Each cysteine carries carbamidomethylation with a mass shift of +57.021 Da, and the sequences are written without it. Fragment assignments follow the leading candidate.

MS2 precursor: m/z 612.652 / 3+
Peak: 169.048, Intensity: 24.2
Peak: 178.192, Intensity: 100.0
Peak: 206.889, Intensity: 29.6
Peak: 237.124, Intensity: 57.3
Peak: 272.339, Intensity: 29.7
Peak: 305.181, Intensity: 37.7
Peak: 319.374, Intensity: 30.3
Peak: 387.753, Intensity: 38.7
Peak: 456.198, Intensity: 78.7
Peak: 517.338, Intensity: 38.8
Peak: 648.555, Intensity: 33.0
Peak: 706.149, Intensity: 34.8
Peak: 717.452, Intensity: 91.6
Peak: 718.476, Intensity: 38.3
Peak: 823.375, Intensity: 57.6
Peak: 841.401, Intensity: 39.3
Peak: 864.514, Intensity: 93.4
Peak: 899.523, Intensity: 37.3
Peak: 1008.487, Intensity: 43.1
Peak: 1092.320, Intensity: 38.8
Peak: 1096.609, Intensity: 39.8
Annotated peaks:
305.181	y3
517.338	y5
717.452	y7
864.514	y8
1096.609	y10
456.198	b4
841.401	b8
823.375	b8-H2O
Proposed sequence: HGFNVGQTMFSLLVTGK
Match confidence: 90%
Mods: none; Calculated monoisotopic mass: 1834.9400 Da; Bond coverage: 7 of 16; From protein: Rod cGMP-specific 3',5'-cyclic phosphodiesterase subunit alpha (PDE6A, P16499); Residues: 563-579; Organism: Homo sapiens; Observed mass: 1834.934 Da; Order not shown by the fragments: H1-N4, V5-Q7, S11-L12, L13-V14, T15-K17

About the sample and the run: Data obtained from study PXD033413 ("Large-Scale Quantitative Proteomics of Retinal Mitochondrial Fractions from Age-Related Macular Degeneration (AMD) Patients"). Source species: Homo sapiens. Experimental condition: material: retinal pigment epithelium, organelle-enriched fraction; clinical group: no AMD (Minnesota Grading System stage 1). Proteolytic enzyme: trypsin. Mass spectrometer: Orbitrap Fusion Lumos.